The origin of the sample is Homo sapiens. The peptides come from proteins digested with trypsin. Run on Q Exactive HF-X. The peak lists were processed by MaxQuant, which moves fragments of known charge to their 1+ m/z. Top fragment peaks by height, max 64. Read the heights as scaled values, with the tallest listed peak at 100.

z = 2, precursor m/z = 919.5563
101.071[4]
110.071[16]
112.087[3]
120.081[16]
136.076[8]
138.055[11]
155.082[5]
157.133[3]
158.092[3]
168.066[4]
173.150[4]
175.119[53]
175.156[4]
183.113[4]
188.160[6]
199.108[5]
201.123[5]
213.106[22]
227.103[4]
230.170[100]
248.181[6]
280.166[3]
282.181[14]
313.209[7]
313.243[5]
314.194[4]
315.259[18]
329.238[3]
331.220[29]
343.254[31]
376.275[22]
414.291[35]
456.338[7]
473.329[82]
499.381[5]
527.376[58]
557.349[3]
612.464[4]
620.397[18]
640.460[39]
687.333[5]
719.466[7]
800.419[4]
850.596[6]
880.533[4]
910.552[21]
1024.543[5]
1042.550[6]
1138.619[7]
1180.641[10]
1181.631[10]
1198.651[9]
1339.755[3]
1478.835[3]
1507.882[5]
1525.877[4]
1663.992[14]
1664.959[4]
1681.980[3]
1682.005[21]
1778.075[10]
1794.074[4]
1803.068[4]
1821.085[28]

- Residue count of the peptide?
  Residues: 14.

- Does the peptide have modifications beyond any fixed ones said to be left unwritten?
  Yes. On the peptide: a TMT 6/10/11-plex tag on the N-terminus.

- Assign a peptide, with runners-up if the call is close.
  [TMT6plex]-IALLPLLQAETDRR (0.99)

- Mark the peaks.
  175.119  y1
331.220  y2
1198.651  y10
343.254  b1
414.291  b2
527.376  b3
640.460  b4
850.596  b6
1507.882  b12
1663.992  b13
158.092  y1-NH3
313.209  y2-H2O
314.194  y2-NH3
1180.641  y10-H2O
1181.631  y10-NH3
1478.835  y13-NH3
315.259  a1
499.381  a3
612.464  a4
910.552  prec-H2O(2+)
101.071  Imm-Q
112.087  Imm-R-NH3
230.170  whole tag

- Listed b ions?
  b1, b2, b3, b4, b6, b12 and b13.